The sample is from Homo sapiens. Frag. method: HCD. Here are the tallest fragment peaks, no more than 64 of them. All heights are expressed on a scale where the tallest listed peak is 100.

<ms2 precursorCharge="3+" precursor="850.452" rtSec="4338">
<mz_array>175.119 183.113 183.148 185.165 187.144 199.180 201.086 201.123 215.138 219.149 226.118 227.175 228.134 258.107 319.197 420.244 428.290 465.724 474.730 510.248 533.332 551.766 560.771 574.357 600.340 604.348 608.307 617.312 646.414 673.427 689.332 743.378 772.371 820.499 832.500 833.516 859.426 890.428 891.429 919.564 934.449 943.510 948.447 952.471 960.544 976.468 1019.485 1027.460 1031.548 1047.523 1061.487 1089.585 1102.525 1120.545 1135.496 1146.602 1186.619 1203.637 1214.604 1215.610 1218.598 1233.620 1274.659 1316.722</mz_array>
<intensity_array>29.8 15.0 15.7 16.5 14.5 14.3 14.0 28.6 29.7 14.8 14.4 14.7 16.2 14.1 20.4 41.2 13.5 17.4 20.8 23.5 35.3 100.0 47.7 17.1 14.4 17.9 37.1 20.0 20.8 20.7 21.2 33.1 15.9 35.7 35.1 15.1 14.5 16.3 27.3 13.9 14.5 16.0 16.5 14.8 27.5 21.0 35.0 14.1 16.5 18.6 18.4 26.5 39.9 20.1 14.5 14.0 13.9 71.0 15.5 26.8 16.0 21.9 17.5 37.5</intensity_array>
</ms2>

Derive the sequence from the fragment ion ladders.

The 3+ precursor ion, m/z 850.452, has neutral mass 2548.334 Da.

Start at 19.018 (water plus a proton) and follow the y series from the C-terminus:
y? 319.197: +300.179 = residues not identified by this step
y? 420.244: +101.047 = T
y? 533.332: +113.088 = L/I
y? 646.414: +113.082 = L/I
y? 832.500: +186.086 = W
y? 960.544: +128.044 = Q
y? 1089.585: +129.041 = E
y? 1203.637: +114.052 = N
y? 1316.722: +113.085 = L/I
MH+ - last y ion: 1232.62 = residues not identified by this step

b series, N-terminal residue first, counted from a proton (1.007):
b? 689.332: +688.325 = residues not identified by this step
b? 891.429: +202.097 = a gap consistent with A + M, or T + T
b? 948.447: +57.018 = G
b? 1019.485: +71.038 = A
b? 1120.545: +101.060 = T
b? 1233.620: +113.075 = L/I

That gives <688.325><202.097>GATLLNEQWLLT<300.179>; these steps do not settle the rest. Each L may be isoleucine.

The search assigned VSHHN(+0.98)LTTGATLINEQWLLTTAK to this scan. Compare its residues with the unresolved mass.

The gap of 688.325 is VSHHN(+0.98)L, calculated 688.329.
The gap of 202.097 is TT, calculated 202.095.
The gap of 300.179 is TAK, calculated 300.180.
Peptide mass: 2548.329 Da (calculated).

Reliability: 0.99
Fragment ions: {"187.144": "int. LT-CO", "199.180": "int. LI-CO", "201.123": "y2-NH3", "215.138": "int. LT", "227.175": "int. LI", "228.134": "int. IN", "258.107": "int. EQ", "319.197": "y3", "420.244": "y4", "465.724": "b9-H2O 2+", "474.730": "b9 2+", "510.248": "b10 2+", "533.332": "y5", "551.766": "b11-H2O 2+", "560.771": "b11 2+", "608.307": "b12-H2O 2+", "617.312": "b12 2+", "646.414": "y6", "689.332": "b6", "772.371": "b7-H2O", "832.500": "y7", "859.426": "b16 2+", "891.429": "b8", "943.510": "y8-NH3", "948.447": "b9", "952.471": "b17 2+", "960.544": "y8", "1019.485": "b10", "1089.585": "y9", "1102.525": "b11-H2O", "1120.545": "b11", "1186.619": "y10-NH3", "1203.637": "y10", "1215.610": "b12-H2O", "1233.620": "b12", "1316.722": "y11"}